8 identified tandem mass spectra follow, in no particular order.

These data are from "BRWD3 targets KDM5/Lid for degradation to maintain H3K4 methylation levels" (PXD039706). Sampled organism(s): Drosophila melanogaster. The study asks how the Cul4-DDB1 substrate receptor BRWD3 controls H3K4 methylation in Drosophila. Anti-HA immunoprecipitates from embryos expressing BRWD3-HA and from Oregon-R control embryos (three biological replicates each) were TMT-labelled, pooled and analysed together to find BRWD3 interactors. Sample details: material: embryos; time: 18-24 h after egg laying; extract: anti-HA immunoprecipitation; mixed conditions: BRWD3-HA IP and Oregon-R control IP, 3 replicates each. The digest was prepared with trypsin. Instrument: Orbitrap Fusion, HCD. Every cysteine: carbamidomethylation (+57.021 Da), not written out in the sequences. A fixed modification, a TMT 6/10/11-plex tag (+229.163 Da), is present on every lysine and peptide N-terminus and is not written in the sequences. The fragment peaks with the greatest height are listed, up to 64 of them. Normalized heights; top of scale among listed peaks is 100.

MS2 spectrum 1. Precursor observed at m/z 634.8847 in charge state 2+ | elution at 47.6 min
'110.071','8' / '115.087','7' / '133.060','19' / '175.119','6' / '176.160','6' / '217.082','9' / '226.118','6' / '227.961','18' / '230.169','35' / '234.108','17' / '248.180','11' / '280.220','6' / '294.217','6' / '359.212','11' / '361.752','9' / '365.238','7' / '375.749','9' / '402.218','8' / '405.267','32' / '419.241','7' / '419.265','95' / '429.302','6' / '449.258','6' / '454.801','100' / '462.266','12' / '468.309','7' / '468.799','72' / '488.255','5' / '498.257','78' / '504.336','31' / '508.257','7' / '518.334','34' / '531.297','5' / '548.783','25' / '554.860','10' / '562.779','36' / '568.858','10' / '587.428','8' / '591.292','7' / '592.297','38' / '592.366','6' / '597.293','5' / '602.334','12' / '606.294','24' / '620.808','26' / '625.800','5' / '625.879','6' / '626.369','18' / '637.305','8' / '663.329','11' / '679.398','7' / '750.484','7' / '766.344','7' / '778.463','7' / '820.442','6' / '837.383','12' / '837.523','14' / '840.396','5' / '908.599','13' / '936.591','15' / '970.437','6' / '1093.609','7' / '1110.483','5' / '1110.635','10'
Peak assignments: 133.06 is y(1) +N | 234.11 is y(2) +T | 587.43 is b(1) +K | 750.48 is b(2) +Y | 837.52 is b(3) +S | 936.59 is b(4) +V | 468.80 is b(4)++ | 518.33 is b(5)++ +V | 568.86 is b(6)++ +T | 217.08 is y(2)-NH3 | 908.60 is a(4) | 625.88 is parent-H2O++ | 626.37 is parent-NH3++ | 230.17 is cleaved tag
Call: KYSVVTN
Estimated probability: 99%
Calculated mass: 1267.7542 Da
Cleavages seen: 6 of 6
Protein: SP295 (Tsp, Q9U3W8)
Residues whose order the peaks leave open: none

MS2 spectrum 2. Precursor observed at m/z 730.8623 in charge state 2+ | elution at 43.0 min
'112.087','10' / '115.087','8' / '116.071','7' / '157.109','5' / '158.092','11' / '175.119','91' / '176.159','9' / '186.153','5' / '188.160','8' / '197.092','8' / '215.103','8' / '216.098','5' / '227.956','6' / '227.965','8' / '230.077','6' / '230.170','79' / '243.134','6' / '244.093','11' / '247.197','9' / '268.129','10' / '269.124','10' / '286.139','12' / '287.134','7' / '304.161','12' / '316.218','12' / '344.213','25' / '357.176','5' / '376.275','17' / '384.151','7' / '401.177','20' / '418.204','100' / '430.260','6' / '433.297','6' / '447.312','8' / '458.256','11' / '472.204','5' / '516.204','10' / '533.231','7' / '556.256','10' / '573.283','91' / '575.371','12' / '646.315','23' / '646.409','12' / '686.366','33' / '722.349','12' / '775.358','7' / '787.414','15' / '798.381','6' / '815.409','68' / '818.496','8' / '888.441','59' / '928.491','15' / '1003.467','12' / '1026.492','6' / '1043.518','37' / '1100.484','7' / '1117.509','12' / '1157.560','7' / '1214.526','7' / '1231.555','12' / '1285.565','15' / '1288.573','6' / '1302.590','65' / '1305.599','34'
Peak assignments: 175.12 is y(1) +R | 304.16 is y(2) +E | 418.20 is y(3) +N | 533.23 is y(4) +D | 646.32 is y(5) +L | 775.36 is y(6) +E | 888.44 is y(7) +L | 1003.47 is y(8) +D | 1117.51 is y(9) +N | 344.21 is b(1) +N | 458.26 is b(2) +N | 573.28 is b(3) +D | 686.37 is b(4) +L | 815.41 is b(5) +E | 928.49 is b(6) +L | 1043.52 is b(7) +D | 1157.56 is b(8) +N | 157.11 is y(1)-H2O | 158.09 is y(1)-NH3 | 287.13 is y(2)-NH3 | 401.18 is y(3)-NH3 | 516.20 is y(4)-NH3 | 1100.48 is y(9)-NH3 | 556.26 is b(3)-NH3 | 798.38 is b(5)-NH3 | 1026.49 is b(7)-NH3 | 316.22 is a(1) | 430.26 is a(2) | 787.41 is a(5) | 722.35 is parent-NH3++ | 216.10 is internal NE-CO | 230.08 is internal ND | 243.13 is internal LE | 244.09 is internal NE | 472.20 is internal NDLE | 112.09 is immonium R-NH3 | 230.17 is cleaved tag
Call: NNDLELDNER
Estimated probability: 99%
Calculated mass: 1459.7106 Da
Cleavages seen: 9 of 9
Protein: Mushroom body defect, isoform H (mud, Q8IR55)
Residues whose order the peaks leave open: none

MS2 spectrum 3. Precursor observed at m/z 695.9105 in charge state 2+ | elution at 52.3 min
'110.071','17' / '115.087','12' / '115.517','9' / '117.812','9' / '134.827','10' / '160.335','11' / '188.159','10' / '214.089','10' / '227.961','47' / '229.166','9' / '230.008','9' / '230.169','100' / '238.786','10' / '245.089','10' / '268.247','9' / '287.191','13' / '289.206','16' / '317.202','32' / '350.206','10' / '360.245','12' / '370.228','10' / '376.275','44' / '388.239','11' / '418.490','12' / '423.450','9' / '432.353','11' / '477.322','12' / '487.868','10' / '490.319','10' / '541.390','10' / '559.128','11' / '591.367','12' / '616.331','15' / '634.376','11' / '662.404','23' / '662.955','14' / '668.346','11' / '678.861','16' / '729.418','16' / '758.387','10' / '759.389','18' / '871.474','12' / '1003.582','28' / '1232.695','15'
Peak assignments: 376.28 is y(1) +K | 490.32 is y(2) +N | 591.37 is y(3) +T | 662.40 is y(4) +A | 1003.58 is y(7) +PML | 317.20 is b(1) +S | 388.24 is b(2) +A | 616.33 is b(4) +PM | 729.42 is b(5) +L | 370.23 is b(2)-H2O | 289.21 is a(1) | 360.25 is a(2) | 230.17 is cleaved tag
Call: SAPMLATNK
Estimated probability: 99%
Calculated mass: 1389.8056 Da
Cleavages seen: 7 of 8
Protein: Serine/threonine-protein phosphatase beta isoform (flw, P48462)
Residues whose order the peaks leave open: P3-M4

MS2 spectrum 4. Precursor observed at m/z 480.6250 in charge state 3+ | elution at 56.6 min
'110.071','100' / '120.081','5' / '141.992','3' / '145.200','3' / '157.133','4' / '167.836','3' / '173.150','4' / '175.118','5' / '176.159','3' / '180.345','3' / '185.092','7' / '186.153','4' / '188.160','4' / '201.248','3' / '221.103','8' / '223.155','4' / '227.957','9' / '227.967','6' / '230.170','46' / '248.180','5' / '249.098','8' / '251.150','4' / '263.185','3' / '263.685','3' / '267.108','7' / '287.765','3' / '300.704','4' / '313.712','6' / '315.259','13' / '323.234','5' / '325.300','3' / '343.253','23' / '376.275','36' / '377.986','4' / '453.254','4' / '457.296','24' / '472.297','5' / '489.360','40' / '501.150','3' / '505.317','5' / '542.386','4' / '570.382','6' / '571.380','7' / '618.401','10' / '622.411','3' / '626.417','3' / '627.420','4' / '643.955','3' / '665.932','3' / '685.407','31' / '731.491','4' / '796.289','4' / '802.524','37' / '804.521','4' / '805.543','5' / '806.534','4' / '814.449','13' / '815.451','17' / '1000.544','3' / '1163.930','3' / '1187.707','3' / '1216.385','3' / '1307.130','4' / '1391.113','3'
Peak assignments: 376.28 is y(1) +K | 489.36 is y(2) +L | 626.42 is y(3) +H | 313.71 is y(3)++ | 343.25 is b(1) +I | 457.30 is b(2) +N | 570.38 is b(3) +I | 685.41 is b(4) +D | 814.45 is b(5) +E | 315.26 is a(1) | 542.39 is a(3) | 223.16 is internal HL-CO | 249.10 is internal EH-H2O | 251.15 is internal HL | 267.11 is internal EH | 110.07 is immonium H | 230.17 is cleaved tag
Call: INIDEHLK
Estimated probability: 99%
Calculated mass: 1438.8550 Da
Cleavages seen: 7 of 7
Protein: Replication factor C subunit 2 (RfC4, P53034)
Residues whose order the peaks leave open: none

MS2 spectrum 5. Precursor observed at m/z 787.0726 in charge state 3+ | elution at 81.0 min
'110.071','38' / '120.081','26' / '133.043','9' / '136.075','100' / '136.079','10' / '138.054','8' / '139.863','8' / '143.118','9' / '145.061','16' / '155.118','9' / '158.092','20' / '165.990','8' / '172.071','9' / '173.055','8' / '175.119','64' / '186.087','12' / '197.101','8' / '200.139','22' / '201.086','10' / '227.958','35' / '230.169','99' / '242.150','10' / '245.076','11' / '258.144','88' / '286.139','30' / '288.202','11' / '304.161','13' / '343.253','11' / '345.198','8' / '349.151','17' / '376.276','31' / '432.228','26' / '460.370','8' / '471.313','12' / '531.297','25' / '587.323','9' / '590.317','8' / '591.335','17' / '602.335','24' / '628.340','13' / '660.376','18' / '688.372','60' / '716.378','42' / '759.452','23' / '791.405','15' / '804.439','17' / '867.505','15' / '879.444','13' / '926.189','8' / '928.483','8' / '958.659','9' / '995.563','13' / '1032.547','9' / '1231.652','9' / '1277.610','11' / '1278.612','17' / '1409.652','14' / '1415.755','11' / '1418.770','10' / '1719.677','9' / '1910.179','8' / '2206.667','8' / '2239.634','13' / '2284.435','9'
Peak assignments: 175.12 is y(1) +R | 288.20 is y(2) +L | 867.51 is y(7) | 995.56 is y(8) +Q | 432.23 is b(2) +SD | 531.30 is b(3) +V | 602.34 is b(4) +A | 716.38 is b(5) +N | 879.44 is b(6) +Y | 158.09 is y(1)-NH3 | 286.14 is internal DVA | 349.15 is internal ANY | 110.07 is immonium H | 136.08 is immonium Y | 230.17 is cleaved tag
Call: SDVANYQDELQSELHLLR
Estimated probability: 98%
Calculated mass: 2358.2018 Da
Cleavages seen: 9 of 17
Residues whose order the peaks leave open: S1-D2, Q7-L10, S12-L16

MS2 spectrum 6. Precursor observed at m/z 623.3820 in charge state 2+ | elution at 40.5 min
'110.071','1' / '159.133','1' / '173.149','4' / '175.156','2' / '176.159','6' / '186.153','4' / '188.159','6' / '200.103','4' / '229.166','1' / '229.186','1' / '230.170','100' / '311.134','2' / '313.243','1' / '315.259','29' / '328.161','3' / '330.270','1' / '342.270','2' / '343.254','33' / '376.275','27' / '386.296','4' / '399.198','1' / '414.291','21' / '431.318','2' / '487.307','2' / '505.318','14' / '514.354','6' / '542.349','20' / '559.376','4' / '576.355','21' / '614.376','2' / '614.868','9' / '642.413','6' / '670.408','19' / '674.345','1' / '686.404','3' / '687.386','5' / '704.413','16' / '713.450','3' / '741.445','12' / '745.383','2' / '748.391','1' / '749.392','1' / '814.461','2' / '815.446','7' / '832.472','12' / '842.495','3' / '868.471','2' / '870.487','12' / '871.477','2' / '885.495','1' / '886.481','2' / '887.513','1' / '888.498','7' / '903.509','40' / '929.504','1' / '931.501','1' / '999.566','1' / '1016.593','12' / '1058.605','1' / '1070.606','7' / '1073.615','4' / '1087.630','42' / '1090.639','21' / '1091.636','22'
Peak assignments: 376.28 is y(1) +K | 505.32 is y(2) +E | 576.36 is y(3) +A | 704.41 is y(4) +Q | 832.47 is y(5) +Q | 903.51 is y(6) +A | 343.25 is b(1) +I | 414.29 is b(2) +A | 542.35 is b(3) +Q | 670.41 is b(4) +Q | 741.45 is b(5) +A | 870.49 is b(6) +E | 487.31 is y(2)-H2O | 686.40 is y(4)-H2O | 687.39 is y(4)-NH3 | 814.46 is y(5)-H2O | 815.45 is y(5)-NH3 | 885.50 is y(6)-H2O | 886.48 is y(6)-NH3 | 315.26 is a(1) | 386.30 is a(2) | 514.35 is a(3) | 642.41 is a(4) | 713.45 is a(5) | 842.50 is a(6) | 614.38 is parent-H2O++ | 614.87 is parent-NH3++ | 200.10 is internal AQ | 328.16 is internal AQQ | 399.20 is internal AQQA | 230.17 is cleaved tag
Call: IAQQAEK
Estimated probability: 99%
Calculated mass: 1244.7494 Da
Cleavages seen: 6 of 6
Protein: Methionine--tRNA ligase, cytoplasmic (MetRS, A1ZBE9)
Residues whose order the peaks leave open: none

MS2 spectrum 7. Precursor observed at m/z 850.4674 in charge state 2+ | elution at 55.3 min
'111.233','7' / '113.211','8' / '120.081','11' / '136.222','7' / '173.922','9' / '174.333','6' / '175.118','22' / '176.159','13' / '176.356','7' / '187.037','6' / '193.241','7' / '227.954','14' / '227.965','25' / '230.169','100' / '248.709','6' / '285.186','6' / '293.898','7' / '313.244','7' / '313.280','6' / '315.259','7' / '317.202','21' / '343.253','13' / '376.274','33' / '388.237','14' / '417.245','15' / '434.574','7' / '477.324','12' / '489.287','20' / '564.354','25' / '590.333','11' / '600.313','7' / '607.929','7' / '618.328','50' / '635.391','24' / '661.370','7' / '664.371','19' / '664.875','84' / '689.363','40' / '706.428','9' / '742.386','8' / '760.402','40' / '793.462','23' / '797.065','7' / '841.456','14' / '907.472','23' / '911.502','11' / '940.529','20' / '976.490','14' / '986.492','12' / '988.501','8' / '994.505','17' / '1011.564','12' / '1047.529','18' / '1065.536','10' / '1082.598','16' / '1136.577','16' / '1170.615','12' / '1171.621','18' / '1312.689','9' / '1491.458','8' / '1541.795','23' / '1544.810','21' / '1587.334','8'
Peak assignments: 376.27 is y(1) +K | 477.32 is y(2) +T | 564.35 is y(3) +S | 635.39 is y(4) +A | 706.43 is y(5) +A | 793.46 is y(6) +S | 940.53 is y(7) +F | 1011.56 is y(8) +A | 1082.60 is y(9) +A | 1312.69 is y(11) +TE | 317.20 is b(1) +S | 388.24 is b(2) +A | 489.29 is b(3) +T | 618.33 is b(4) +E | 689.36 is b(5) +A | 760.40 is b(6) +A | 907.47 is b(7) +F | 994.51 is b(8) +S | 1065.54 is b(9) +A | 1136.58 is b(10) +A | 600.31 is b(4)-H2O | 742.39 is b(6)-H2O | 976.49 is b(8)-H2O | 1047.53 is b(9)-H2O | 590.33 is a(4) | 661.37 is a(5) | 841.46 is parent-H2O++ | 120.08 is immonium F | 230.17 is cleaved tag
Call: SATEAAFSAASTK
Estimated probability: 99%
Calculated mass: 1698.9194 Da
Cleavages seen: 12 of 12
Protein: Coronin (pod1, D6W4T8)
Residues whose order the peaks leave open: none

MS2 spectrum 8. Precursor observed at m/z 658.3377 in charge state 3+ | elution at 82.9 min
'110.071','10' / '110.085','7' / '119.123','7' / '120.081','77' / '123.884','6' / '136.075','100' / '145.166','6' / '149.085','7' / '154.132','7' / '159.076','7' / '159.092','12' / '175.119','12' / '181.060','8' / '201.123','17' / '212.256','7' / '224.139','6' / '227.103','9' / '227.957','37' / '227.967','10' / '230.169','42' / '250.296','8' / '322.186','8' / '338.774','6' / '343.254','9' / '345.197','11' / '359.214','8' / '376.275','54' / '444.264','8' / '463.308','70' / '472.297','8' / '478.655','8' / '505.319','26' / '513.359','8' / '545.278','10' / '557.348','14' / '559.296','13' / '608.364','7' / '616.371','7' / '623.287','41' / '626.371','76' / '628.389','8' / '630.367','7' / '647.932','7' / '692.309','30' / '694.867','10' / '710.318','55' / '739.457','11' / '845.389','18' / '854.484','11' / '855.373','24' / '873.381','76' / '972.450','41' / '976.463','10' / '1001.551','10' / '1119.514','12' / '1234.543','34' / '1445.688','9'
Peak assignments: 376.28 is y(1) +K | 463.31 is y(2) +S | 626.37 is y(3) +Y | 739.46 is y(4) +I | 854.48 is y(5) +D | 1001.55 is y(6) +F | 345.20 is b(1) +D | 623.29 is b(3) +YD | 710.32 is b(4) +S | 873.38 is b(5) +Y | 972.45 is b(6) +V | 1119.51 is b(7) +F | 1234.54 is b(8) +D | 608.36 is y(3)-H2O | 692.31 is b(4)-H2O | 855.37 is b(5)-H2O | 845.39 is a(5) | 120.08 is immonium F | 136.08 is immonium Y | 230.17 is cleaved tag
Call: DYDSYVFDIYSK
Estimated probability: 99%
Calculated mass: 1971.9872 Da
Cleavages seen: 10 of 11
Protein: Bent, isoform F (bt, D1YSG0)
Residues whose order the peaks leave open: Y2-D3